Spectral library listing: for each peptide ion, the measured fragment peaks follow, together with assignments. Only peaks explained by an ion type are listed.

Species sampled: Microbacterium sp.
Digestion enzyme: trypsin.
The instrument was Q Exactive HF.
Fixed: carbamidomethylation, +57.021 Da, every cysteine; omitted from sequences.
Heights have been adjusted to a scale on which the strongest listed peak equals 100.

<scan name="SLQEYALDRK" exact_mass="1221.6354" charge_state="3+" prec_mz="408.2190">
<mz_array>86.097 101.071 129.103 136.076 147.112 173.129 201.124 207.113 230.113 235.107 240.099 242.150 258.108 286.188 303.214 418.241 503.257 531.325 602.362 765.423 894.461</mz_array>
<intensity_array>36 11 3 39 3 100 10 4 6 3 6 2 7 1 13 10 3 13 14 12 4</intensity_array>
<label>"Imm-L/I" "Imm-Q" "y1-H2O+" "Imm-Y" "y1+" "a2+" "b2+" "internal YA-CO" "internal QE-CO" "internal YA" "internal QE-H2O" "internal LQ" "internal QE" "y2-NH3+" "y2+" "y3+" "y8-NH3++" "y4+" "y5+" "y6+" "y7+"</label>
</scan>
P(correct): 99%

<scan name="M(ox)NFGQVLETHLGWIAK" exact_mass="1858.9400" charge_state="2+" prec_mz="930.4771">
<mz_array>129.103 147.113 218.149 262.086 345.156 409.155 574.332 925.531 1054.569 1167.641 1266.728 1451.795</mz_array>
<intensity_array>14 14 17 100 13 39 15 19 21 52 20 42</intensity_array>
<label>"y1-H2O+" "y1+" "y2+" "b2+" "b3-CH4SO+" "b3+" "y5+" "y8+" "y9+" "y10+" "y11+" "y13+"</label>
</scan>
P(correct): 99%

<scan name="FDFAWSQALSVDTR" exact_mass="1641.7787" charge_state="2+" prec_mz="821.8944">
<mz_array>120.081 159.092 175.119 235.108 263.103 276.167 334.140 410.170 481.207 577.297 690.376 761.407 889.475 976.506 1162.592 1233.631</mz_array>
<intensity_array>100 26 11 11 31 66 10 31 5 22 16 18 17 71 41 11</intensity_array>
<label>"Imm-F" "Imm-W" "y1+" "a2+" "b2+" "y2+" "internal DFA" "b3+" "b4+" "y5+" "y6+" "y7+" "y8+" "y9+" "y10+" "y11+"</label>
</scan>
P(correct): 99%